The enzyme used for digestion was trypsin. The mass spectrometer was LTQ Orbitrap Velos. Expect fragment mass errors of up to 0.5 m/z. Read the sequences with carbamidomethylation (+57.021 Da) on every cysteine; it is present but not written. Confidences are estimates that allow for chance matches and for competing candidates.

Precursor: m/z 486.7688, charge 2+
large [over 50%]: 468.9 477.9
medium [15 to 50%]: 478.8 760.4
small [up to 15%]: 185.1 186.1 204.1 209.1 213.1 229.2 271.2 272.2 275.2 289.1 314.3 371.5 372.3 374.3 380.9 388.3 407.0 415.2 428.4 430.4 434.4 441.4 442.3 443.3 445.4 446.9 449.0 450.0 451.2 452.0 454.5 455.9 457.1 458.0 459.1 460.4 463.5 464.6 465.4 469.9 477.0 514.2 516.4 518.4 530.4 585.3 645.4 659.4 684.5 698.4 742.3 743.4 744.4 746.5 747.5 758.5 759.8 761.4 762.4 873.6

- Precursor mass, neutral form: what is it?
  The expression (m/z − 1.00728) × 2 evaluates to 971.523 Da.

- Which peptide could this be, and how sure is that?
  AIEEAIAAGK
Estimated confidence: good, 95%

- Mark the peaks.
  275.2 y3
530.4 y6
659.4 y7
185.1 b2
443.3 b4
698.4 b7
477.9 prec-H2O^2